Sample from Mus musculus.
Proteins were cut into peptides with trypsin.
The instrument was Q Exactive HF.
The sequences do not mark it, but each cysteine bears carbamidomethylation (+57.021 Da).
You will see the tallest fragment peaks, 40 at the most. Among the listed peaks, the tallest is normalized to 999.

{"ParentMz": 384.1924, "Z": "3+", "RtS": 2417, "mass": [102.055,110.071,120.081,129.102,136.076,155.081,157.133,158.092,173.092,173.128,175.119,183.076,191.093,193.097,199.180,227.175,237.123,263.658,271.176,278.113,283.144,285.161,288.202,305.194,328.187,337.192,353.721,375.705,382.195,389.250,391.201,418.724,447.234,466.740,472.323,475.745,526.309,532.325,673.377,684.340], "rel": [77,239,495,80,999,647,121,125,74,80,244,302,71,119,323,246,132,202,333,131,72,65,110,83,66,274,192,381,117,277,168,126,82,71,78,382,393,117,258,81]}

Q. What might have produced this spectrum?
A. EAGGYFHTLR 0.99

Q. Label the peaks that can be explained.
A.
- 175.12: y1
- 288.20: y2
- 389.25: y3
- 526.31: y4
- 263.66: y4^2
- 673.38: y5
- 337.19: y5^2
- 418.72: y6^2
- 447.23: y7^2
- 475.75: y8^2
- 158.09: y1-NH3
- 271.18: y2-NH3
- 328.19: y5-H2O^2
- 466.74: y8-H2O^2
- 183.08: b2-H2O
- 102.06: a1
- 173.09: a2
- 278.11: int GGY
- 110.07: imm H
- 120.08: imm F
- 136.08: imm Y

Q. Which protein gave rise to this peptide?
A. Phosphatidylinositide phosphatase SAC2 (Inpp5f, Q8CDA1), residues 700 to 709.

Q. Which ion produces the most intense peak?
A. It is imm Y at m/z 136.076: the immonium ion of tyrosine.

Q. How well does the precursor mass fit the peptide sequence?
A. With a calculated m/z of 384.1928, the error comes to -1.2 ppm.

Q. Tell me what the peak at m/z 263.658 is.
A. m/z 263.658 is identified as y4^2, representing the last 4 residues (HTLR), charge 2+.